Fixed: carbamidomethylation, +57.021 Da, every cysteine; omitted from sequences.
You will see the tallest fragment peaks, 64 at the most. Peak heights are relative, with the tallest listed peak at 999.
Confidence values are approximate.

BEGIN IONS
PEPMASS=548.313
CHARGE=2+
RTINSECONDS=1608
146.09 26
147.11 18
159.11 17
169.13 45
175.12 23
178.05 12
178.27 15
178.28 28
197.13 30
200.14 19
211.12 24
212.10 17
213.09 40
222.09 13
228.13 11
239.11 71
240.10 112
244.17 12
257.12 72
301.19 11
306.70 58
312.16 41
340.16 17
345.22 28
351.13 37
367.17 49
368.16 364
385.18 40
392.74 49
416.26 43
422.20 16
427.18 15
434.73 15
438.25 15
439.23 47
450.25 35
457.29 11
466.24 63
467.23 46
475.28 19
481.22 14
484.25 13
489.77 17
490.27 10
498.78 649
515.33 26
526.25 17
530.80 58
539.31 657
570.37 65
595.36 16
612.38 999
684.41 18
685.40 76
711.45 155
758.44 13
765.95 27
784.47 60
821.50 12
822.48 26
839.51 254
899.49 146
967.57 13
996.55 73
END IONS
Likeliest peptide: VPDVDIRGPK (high, 99%)
Modifications: none; Elemental formula: C48H82N14O15; Intensity explained: 41%; Protein: Neuroblast differentiation-associated protein AHNAK (AHNAK, Q09666); Organism: Homo sapiens; Residues the ladder does not order: none
Peak annotations: 147.11 [y1] | 169.13 [a2] | 197.13 [b2] | 213.09 [internal PD] | 244.17 [y2] | 301.19 [y3] | 312.16 [b3] | 392.74 [y7²⁺] | 427.18 [internal PDVD] | 450.25 [y8²⁺] | 457.29 [y4] | 489.77 [y9-H2O²⁺] | 490.27 [y9-NH3²⁺] | 498.78 [y9²⁺] | 526.25 [b5] | 539.31 [precursor-H2O²⁺] | 570.37 [y5] | 685.40 [y6] | 784.47 [y7] | 899.49 [y8] | 996.55 [y9]
Another precursor seems to contribute: QQQVPVAGIR, 2+, precursor 548.32. Ions: 175.12 [y1] | 257.12 [b2] | 345.22 [y3] | 385.18 [b3] | 416.26 [y4] | 484.25 [b4] | 515.33 [y5] | 612.38 [y6] | 711.45 [y7] | 839.51 [y8] | 967.57 [y9]

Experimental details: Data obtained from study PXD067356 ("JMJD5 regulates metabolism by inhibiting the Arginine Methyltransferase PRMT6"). Species in the dataset: Homo sapiens and Mus musculus. Conditions of this sample: genotype: JMJD5 wild type. Proteins were cut into peptides with trypsin. The spectra come from Orbitrap Fusion Lumos, and fragmentation was by HCD.